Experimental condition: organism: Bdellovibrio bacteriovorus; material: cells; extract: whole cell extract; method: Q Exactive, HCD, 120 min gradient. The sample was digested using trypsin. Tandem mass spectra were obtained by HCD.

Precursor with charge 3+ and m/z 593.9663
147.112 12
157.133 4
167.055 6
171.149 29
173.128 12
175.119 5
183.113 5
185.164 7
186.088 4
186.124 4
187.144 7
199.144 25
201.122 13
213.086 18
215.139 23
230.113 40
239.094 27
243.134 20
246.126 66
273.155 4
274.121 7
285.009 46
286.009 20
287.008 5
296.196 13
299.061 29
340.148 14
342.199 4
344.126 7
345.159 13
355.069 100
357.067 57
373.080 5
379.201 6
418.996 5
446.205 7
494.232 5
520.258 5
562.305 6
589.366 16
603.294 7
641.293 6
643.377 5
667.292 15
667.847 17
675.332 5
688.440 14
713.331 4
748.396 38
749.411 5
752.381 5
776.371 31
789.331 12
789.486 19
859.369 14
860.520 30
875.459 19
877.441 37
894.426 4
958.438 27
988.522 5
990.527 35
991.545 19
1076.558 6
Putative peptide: C[Carbamidomethyl]IATPDMMATVSK[Carbamidomethyl]VAK - likely
Ion assignments: y1 = 147.112, y5 = 589.366, y6 = 688.440, y7 = 789.486, y8 = 860.520, y9 = 991.545, y12^2 = 667.847, b2 = 274.121, b3 = 345.159, b4 = 446.205, b7 = 789.331, y2-17 = 201.122, a2 = 246.126, int. PDM = 344.126